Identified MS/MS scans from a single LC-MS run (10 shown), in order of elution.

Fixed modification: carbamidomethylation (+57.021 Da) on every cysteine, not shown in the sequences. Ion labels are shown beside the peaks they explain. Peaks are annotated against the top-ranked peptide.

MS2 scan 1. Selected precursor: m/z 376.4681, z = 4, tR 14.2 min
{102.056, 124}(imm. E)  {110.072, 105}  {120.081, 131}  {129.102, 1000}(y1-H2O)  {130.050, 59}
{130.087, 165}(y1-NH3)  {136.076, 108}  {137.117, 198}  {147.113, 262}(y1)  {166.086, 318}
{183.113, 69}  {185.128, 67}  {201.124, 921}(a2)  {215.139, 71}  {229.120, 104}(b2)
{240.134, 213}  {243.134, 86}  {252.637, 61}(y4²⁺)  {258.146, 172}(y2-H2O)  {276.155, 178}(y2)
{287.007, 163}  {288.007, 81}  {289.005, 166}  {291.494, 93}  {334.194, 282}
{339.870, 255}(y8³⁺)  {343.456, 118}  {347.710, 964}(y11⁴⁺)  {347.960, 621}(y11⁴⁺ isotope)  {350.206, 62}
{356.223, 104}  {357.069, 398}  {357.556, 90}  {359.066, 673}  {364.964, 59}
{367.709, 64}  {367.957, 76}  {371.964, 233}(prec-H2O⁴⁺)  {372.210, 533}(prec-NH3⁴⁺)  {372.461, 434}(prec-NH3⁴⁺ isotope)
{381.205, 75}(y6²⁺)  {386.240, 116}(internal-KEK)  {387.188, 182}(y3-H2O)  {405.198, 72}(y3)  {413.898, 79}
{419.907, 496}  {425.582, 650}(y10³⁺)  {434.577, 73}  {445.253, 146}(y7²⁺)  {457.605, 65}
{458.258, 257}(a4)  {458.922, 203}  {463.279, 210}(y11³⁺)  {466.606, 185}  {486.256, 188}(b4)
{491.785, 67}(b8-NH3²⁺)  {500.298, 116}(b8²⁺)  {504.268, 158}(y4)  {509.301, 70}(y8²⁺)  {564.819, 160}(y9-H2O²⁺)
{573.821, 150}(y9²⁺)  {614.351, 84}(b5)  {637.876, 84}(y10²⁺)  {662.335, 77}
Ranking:
1. DLKEKKEKVEEK - 99%
Matched intensity: 64%; Protein: Parathymosin (PTMS, P20962); Precursor neutral mass: 1501.843 Da; Order not fixed by the main ion series: E7-K8

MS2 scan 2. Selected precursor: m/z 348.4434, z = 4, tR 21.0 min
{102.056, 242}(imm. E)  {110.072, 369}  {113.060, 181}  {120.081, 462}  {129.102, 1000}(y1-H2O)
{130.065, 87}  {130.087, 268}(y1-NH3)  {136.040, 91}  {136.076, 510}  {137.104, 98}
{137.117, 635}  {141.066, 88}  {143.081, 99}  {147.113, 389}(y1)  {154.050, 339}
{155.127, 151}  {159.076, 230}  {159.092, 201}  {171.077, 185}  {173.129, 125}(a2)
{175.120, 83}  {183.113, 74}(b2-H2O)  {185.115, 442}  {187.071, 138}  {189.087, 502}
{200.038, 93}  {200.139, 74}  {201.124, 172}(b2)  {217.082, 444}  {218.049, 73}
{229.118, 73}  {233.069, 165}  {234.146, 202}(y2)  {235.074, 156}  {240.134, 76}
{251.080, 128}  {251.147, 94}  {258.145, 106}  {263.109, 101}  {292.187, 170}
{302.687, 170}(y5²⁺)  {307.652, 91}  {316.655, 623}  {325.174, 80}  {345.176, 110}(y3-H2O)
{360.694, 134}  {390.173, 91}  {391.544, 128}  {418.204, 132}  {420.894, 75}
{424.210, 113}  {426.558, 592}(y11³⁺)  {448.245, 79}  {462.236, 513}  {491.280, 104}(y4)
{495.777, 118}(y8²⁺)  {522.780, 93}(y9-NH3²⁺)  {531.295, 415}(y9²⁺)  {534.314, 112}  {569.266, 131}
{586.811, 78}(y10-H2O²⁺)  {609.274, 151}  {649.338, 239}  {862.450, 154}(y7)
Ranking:
1. ISEAKEELKESK - 99%
Matched intensity: 32%; Protein: M-phase phosphoprotein 8 (MPHOSPH8, Q99549); Precursor neutral mass: 1389.744 Da; Order not fixed by the main ion series: K9-E10

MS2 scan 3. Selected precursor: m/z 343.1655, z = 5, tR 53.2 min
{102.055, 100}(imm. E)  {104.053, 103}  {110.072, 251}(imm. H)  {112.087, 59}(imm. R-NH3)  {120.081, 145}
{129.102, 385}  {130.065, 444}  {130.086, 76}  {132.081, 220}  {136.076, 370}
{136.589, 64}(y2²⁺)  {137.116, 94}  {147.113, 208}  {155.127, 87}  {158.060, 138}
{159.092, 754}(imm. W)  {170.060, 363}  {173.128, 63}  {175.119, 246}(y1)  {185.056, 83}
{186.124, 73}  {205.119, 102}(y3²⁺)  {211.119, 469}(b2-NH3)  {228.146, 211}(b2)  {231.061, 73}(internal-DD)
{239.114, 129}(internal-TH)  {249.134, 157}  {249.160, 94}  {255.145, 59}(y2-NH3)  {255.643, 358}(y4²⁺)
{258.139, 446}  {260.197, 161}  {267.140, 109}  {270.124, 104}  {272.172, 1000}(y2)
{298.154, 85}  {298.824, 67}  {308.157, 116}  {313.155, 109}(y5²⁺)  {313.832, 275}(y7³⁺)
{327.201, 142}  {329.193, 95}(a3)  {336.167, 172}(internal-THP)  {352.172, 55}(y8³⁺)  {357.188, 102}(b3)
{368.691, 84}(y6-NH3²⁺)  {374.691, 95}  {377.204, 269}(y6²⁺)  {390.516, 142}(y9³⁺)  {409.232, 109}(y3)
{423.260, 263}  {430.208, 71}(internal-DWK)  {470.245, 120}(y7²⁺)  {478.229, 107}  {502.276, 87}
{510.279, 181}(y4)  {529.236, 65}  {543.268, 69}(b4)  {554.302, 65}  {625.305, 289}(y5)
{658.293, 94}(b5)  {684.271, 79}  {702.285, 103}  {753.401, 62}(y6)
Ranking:
1. AREWDDWKDTHPR - 99%
Matched intensity: 54%; Precursor neutral mass: 1710.791 Da; Order not fixed by the main ion series: A1-R2

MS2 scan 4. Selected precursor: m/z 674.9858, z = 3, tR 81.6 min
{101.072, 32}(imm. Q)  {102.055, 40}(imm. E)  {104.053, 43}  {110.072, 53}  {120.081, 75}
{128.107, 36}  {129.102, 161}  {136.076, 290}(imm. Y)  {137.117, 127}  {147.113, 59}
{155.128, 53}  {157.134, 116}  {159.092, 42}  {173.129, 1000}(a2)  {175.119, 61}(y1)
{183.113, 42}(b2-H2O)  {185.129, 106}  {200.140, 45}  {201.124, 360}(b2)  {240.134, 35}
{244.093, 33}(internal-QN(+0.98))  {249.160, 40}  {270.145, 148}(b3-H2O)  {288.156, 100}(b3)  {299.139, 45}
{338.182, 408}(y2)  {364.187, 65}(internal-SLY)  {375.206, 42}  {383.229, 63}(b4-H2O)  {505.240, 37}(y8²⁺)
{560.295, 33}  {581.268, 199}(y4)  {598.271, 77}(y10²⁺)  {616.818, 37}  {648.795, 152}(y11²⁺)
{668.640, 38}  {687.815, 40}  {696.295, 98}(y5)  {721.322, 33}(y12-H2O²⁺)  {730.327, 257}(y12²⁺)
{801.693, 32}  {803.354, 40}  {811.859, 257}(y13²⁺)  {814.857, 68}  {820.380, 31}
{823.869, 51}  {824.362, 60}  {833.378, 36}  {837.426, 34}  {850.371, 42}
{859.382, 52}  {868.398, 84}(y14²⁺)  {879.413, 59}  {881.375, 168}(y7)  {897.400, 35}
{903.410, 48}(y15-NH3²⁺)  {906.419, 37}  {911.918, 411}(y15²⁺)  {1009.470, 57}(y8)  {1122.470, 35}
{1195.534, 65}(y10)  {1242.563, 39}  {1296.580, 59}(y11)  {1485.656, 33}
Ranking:
1. SISLYYTGEKGQN(+0.98)QDYR - 98%
Matched intensity: 71%; Protein: Nucleolin (NCL, P19338); Precursor neutral mass: 2021.936 Da; Order not fixed by the main ion series: S1-I2, G8-E9, G11-Q12, Q14-D15

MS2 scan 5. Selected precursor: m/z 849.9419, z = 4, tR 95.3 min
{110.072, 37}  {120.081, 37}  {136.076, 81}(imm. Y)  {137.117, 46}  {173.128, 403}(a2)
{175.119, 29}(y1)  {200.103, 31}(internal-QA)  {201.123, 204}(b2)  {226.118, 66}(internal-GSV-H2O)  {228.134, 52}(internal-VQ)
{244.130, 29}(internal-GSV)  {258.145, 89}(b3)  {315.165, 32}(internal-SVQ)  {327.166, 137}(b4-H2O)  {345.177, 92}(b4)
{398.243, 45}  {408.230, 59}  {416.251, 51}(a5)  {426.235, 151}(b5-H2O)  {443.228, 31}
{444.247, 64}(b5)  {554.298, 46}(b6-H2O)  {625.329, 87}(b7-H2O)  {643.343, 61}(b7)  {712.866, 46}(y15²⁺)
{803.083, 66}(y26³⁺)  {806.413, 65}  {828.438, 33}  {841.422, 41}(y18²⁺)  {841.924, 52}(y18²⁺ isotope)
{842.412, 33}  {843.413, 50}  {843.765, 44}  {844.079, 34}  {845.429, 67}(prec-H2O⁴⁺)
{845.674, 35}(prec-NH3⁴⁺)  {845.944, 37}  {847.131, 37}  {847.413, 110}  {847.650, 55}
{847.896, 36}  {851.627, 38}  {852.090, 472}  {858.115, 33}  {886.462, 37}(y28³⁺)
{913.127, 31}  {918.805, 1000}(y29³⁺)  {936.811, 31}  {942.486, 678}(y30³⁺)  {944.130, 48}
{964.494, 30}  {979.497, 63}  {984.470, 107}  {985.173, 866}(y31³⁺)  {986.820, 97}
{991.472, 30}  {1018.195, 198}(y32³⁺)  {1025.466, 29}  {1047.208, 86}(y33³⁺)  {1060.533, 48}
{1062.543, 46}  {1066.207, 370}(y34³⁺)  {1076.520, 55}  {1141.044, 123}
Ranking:
1. SLGSVQAPSYGARPVSSAASVYAGAGGSGSRISVSR - 90%
Matched intensity: 72%; Protein: Keratin, type I cytoskeletal 18 (KRT18, P05783); Precursor neutral mass: 3395.738 Da; Order not fixed by the main ion series: S1-L2, S9-Y10, G11-A18, A19-V21, Y22-S35

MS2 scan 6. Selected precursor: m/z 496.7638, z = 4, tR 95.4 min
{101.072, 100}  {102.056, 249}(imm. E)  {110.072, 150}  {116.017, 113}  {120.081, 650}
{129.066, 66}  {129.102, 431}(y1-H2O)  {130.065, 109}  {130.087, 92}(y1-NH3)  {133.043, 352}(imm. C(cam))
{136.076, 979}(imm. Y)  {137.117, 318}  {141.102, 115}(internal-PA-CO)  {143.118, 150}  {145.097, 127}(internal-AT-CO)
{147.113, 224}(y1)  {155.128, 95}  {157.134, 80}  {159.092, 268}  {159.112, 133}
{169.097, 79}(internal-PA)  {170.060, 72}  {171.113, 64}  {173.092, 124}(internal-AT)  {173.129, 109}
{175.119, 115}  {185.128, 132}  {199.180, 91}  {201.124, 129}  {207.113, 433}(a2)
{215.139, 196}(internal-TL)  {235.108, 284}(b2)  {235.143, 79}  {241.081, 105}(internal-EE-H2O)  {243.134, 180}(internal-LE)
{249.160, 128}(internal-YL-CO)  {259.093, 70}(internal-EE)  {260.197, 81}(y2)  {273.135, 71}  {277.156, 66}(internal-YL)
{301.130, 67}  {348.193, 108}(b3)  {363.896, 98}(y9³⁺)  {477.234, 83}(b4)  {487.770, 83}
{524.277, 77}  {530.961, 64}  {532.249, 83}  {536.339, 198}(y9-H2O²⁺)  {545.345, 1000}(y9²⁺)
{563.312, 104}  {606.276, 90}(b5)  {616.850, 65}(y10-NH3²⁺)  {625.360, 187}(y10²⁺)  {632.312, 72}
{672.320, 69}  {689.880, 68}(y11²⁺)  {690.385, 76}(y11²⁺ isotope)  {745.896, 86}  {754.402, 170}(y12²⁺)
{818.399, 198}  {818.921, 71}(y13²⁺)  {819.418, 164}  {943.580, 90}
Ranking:
1. AYLEEECPATLRKYLK - 99%
Matched intensity: 61%; Protein: Zinc-alpha-2-glycoprotein (AZGP1, P25311); Precursor neutral mass: 1983.026 Da; Order not fixed by the main ion series: A1-Y2, P8-Y14

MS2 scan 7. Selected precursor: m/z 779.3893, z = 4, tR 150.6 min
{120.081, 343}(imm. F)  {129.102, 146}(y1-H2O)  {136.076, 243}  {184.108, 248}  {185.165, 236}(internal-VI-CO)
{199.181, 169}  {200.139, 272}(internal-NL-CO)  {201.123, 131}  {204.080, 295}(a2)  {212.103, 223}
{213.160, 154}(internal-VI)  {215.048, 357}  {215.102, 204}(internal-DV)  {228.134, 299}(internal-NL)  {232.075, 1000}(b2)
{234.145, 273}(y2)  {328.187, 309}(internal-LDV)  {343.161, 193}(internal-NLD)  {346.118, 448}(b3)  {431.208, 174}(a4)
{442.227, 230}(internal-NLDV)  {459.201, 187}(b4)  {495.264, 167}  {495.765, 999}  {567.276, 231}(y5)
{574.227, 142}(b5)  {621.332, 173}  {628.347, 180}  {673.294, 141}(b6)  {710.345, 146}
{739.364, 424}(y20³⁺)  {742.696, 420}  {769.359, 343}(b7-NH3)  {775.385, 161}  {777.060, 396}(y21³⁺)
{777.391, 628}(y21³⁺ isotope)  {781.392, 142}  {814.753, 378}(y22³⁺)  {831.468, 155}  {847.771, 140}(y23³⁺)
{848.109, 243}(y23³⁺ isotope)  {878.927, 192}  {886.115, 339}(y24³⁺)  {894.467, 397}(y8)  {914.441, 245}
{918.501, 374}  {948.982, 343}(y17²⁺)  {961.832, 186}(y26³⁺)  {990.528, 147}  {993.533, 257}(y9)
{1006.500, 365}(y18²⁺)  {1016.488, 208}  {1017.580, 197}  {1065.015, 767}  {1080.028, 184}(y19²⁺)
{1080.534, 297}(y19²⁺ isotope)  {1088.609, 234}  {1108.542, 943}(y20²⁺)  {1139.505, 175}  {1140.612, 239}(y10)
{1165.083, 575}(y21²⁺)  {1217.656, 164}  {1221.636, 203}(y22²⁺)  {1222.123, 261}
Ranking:
1. ACNLDVILGFDGSRDQNVFVAQKGFESK - 99%
Matched intensity: 64%; Protein: Collagen alpha-3(VI) chain (COL6A3, P12111); Precursor neutral mass: 3113.528 Da; Order not fixed by the main ion series: A1-C2, G12-V18, A21-K23, G24-E26, S27-K28

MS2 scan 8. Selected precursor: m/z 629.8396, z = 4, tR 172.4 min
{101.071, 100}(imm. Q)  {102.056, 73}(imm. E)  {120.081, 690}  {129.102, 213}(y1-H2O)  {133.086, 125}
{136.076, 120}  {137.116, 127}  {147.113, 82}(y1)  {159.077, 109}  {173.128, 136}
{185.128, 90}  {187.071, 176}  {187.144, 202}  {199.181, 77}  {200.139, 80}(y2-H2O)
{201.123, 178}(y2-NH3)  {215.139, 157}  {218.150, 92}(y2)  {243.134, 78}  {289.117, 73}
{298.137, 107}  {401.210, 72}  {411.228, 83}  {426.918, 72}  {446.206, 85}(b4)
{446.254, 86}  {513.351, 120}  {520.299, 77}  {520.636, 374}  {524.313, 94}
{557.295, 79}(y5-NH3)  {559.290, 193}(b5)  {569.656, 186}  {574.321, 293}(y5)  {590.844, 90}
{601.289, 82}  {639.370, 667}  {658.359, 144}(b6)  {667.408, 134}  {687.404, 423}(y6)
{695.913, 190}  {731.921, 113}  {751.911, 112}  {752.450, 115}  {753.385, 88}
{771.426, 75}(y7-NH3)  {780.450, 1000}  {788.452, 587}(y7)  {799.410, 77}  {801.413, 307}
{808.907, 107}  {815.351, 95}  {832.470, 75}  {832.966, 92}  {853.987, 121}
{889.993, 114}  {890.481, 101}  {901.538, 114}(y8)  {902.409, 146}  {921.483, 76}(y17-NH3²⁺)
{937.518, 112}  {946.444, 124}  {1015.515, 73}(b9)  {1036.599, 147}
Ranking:
1. LGQM(+15.99)LVEDIAKEGSQLTLQDLAK - 99%
Matched intensity: 28%; Protein: Glutathione hydrolase 5 proenzyme (GGT5, P36269); Precursor neutral mass: 2515.329 Da; Order not fixed by the main ion series: L1-M4, E7-I9, A10-Q15, Q19-L21

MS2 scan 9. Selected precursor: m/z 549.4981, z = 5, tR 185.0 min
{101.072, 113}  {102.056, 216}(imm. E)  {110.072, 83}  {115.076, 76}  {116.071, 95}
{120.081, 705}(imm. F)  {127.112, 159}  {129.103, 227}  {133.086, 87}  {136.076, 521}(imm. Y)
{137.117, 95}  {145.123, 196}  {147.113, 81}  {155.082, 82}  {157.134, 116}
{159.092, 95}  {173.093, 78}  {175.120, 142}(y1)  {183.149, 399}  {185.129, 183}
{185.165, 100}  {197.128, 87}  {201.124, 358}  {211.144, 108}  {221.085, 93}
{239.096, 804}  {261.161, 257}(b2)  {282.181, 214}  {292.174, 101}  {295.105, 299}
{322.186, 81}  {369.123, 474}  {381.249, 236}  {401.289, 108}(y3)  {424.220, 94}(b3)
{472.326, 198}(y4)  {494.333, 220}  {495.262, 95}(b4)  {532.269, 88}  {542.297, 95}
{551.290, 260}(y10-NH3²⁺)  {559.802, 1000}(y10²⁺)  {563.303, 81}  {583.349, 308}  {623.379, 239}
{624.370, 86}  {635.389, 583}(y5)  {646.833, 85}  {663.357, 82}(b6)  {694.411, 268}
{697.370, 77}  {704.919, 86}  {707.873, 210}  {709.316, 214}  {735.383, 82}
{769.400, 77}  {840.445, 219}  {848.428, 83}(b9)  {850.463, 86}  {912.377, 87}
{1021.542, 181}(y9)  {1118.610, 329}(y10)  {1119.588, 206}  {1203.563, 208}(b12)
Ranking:
1. LFYAPAAGGPEELVPIPGNTNYAILR - 99%
Matched intensity: 39%; Protein: Collagen alpha-1(XII) chain (COL12A1, Q99715); Precursor neutral mass: 2742.454 Da; Order not fixed by the main ion series: L1-F2, P5-A6, A7-G9, P10-E12, L13-I16, G18-N21

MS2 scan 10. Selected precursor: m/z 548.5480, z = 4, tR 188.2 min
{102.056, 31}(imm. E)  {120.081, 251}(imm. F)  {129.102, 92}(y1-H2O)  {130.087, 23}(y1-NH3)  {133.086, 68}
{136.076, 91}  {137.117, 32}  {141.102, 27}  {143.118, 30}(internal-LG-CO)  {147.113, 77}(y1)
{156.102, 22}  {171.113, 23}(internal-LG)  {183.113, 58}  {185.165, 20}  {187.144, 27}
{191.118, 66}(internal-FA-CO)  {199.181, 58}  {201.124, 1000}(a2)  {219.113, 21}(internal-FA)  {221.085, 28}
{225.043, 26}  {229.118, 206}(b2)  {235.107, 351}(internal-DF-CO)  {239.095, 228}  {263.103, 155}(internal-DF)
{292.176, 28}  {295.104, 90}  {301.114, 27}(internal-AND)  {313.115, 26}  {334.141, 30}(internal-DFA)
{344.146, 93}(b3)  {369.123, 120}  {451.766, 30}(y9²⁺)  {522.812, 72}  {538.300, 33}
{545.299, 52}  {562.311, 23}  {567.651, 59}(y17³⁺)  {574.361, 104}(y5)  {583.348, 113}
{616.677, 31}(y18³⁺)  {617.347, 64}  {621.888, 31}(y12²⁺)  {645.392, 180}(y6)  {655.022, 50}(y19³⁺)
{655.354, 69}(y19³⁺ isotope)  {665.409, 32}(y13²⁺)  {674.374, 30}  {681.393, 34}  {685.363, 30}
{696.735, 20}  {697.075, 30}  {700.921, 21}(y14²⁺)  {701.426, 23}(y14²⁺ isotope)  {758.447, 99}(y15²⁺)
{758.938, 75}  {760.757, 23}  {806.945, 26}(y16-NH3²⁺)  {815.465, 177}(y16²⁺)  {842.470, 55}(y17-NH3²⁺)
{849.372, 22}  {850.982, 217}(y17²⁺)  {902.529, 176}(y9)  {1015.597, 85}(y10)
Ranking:
1. DLDFANDASKVLGSIAGKLEK - 99%
Matched intensity: 71%; Protein: Inositol 1,4,5-trisphosphate-gated calcium channel ITPR1 (ITPR1, Q14643); Precursor neutral mass: 2190.163 Da; Order not fixed by the main ion series: D1-L2, K10-V11, G13-I15, G17-E20

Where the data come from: The sample is from Homo sapiens. Proteome characterization of organ-confined prostate tumors and adjacent non-malignant prostate tissue from formalin-fixed paraffin-embedded radical prostatectomy specimens. This part holds six samples, each fractionated into six strong anion exchange fractions and quantified against a super-SILAC spike-in standard. Sample conditions: material: prostate tissue, FFPE radical prostatectomy; extract: whole cell protein extract, FASP digest; method: super-SILAC spike-in, SAX fractionation, Q Exactive. Protein digestion was performed with trypsin. Fragmentation type: HCD.